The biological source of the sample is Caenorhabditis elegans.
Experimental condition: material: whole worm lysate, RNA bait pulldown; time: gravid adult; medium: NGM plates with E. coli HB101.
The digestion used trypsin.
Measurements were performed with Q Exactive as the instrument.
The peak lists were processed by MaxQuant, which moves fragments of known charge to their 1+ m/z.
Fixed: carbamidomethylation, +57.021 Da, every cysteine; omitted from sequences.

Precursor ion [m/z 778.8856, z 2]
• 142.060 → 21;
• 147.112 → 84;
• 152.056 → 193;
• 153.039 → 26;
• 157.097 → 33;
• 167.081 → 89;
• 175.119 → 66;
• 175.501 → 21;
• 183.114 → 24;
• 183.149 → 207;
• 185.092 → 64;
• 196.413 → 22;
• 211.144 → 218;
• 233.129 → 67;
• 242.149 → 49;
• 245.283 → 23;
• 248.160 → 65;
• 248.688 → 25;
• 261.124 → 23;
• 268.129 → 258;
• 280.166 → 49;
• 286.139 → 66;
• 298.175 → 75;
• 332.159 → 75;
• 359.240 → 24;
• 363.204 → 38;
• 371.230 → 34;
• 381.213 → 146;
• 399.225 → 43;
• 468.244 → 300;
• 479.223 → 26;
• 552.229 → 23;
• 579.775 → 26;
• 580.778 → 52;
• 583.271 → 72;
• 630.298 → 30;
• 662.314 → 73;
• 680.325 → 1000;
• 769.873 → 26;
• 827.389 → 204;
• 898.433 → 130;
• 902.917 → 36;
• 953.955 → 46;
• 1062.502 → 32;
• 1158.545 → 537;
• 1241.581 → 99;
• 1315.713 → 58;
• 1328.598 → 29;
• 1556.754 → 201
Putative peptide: LPSTPYAFPN[Deamidated]GYTK
Estimated confidence: 0.99
Lower-ranked matches: none found
Modified residues: deamidation on N10
Elemental formula: C74H105N15O22
Intensity explained: 84%
From protein: Actin-related protein 4 (swsn-6, Q9N4N4)
Residues: 288-301
Precursor neutral mass: 1555.757 Da
Order not shown by the fragments: L1-P2, P5-Y6, G11-Y12
Peak annotations: 147.112 is y1; 157.097 is int. PS-CO; 167.081 is int. PS-H2O; 183.149 is a2; 185.092 is int. PS; 211.144 is b2; 233.129 is int. PY-CO; 248.160 is y2; 261.124 is int. PY; 268.129 is int. PST-H2O; 280.166 is b3-H2O; 286.139 is int. PST; 298.175 is b3; 332.159 is int. PYA; 371.230 is a4; 381.213 is b4-H2O; 399.225 is b4; 468.244 is y4; 579.775 is y10 2+; 583.271 is y5; 630.298 is y11 2+; 662.314 is y6-H2O; 680.325 is y6; 769.873 is precursor-H2O 2+; 827.389 is y7; 898.433 is y8; 1158.545 is y10; 1241.581 is y11-H2O; 1556.754 is precursor